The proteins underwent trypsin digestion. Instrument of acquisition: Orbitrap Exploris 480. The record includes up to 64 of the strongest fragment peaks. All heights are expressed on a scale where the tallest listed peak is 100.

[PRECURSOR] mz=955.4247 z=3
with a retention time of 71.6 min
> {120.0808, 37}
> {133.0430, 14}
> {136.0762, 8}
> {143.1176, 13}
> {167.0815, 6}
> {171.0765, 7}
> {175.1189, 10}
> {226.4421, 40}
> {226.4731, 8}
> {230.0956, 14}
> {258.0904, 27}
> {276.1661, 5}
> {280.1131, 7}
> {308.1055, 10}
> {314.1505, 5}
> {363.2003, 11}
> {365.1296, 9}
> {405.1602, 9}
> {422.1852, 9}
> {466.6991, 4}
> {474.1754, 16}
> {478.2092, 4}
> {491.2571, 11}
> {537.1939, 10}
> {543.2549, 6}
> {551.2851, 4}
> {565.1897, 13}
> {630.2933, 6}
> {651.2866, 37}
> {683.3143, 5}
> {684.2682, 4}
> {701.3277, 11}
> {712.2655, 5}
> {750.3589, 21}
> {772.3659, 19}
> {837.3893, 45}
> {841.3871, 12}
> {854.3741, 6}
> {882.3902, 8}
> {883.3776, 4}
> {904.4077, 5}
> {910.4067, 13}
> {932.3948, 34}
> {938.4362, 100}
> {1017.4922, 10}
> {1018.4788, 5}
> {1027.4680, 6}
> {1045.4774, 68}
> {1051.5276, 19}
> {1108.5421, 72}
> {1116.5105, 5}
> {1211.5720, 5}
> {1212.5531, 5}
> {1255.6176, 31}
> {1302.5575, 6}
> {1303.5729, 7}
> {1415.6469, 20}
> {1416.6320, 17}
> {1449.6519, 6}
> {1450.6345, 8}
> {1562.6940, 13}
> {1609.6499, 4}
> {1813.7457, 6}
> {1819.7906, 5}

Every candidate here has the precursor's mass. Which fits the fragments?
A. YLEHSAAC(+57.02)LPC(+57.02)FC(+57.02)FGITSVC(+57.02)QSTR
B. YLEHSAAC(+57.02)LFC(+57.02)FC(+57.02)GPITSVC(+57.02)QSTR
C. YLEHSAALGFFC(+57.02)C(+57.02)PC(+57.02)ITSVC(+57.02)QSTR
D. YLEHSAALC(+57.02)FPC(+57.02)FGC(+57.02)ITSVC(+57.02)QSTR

The answer is A, YLEHSAAC(+57.02)LPC(+57.02)FC(+57.02)FGITSVC(+57.02)QSTR. Matched b and y ions: 26 for A, 20 for B, 15 for C and 20 for D.

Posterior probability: 99%
Annotated peaks: imm. F (120.0808) | imm. C(cam) (133.0430) | imm. Y (136.0762) | y1 (175.1189) | int PC(+57.02)-CO (230.0956) | int PC(+57.02) (258.0904) | y2 (276.1661) | int C(+57.02)F-CO (280.1131) | int C(+57.02)F (308.1055) | y3 (363.2003) | int C(+57.02)FG (365.1296) | int PC(+57.02)F (405.1602) | b8^2+ (466.6991) | int C(+57.02)FGI (478.2092) | y4 (491.2571) | b4 (543.2549) | int PC(+57.02)FC(+57.02) (565.1897) | b5 (630.2933) | y5 (651.2866) | b6-H2O (683.3143) | b6 (701.3277) | y6 (750.3589) | b7 (772.3659) | y7 (837.3893) | y15^2+ (910.4067) | b8 (932.3948) | y8 (938.4362) | b9-H2O (1027.4680) | b9 (1045.4774) | y9 (1051.5276) | y10 (1108.5421) | y11 (1255.6176) | b11 (1302.5575) | y12 (1415.6469) | b12 (1449.6519) | y13 (1562.6940) | b13 (1609.6499) | b15 (1813.7457) | y15 (1819.7906)